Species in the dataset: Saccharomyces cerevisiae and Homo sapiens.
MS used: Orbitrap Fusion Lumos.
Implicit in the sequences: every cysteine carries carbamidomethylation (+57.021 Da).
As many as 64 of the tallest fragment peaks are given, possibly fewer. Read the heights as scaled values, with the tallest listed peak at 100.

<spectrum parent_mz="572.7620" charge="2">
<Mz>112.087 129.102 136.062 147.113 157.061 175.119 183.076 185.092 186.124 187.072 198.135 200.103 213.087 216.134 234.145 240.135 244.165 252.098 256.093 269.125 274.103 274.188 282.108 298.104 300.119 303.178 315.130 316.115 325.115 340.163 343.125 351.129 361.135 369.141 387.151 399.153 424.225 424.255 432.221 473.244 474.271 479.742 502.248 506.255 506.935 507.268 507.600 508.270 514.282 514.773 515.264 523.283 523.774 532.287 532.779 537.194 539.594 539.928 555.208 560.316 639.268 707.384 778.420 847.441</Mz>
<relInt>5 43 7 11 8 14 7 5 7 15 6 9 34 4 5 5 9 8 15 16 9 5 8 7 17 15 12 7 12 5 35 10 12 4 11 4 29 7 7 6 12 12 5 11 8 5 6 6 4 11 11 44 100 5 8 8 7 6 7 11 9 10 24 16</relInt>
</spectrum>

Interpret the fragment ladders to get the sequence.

The neutral mass of the precursor (m/z 572.7620, 2+) is 1143.509 Da.

y ions: C-terminus first, starting mass water plus a proton (19.018):
y1 175.119: +156.101 = R
y2 303.178: +128.059 = Q
y3 432.221: +129.043 = E
y4 560.316: +128.095 = K
y5 707.384: +147.068 = F
y6 778.420: +71.036 = A
Remaining mass between the last y ion and MH+: 366.10 = residues not identified by this step

Together the steps give [366.10 Da]AFKEQR, with each open stretch written as its mass.

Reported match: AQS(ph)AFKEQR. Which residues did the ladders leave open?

The gap of 366.10 is AQS(ph), calculated 366.094.
Calculated mass 1143.507 Da; observed 1143.509 Da.

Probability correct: 0.99
Assigned peaks:
mz,ion
112.087,Imm-R-NH3
175.119,y1
183.076,b2-NH3
200.103,b2
269.125,b3-H3PO4
303.178,y2
340.163,b4-H3PO4
424.225,y7-H3PO4 2+
432.221,y3
523.774,p-H3PO4 2+
560.316,y4
707.384,y5
778.420,y6
847.441,y7-H3PO4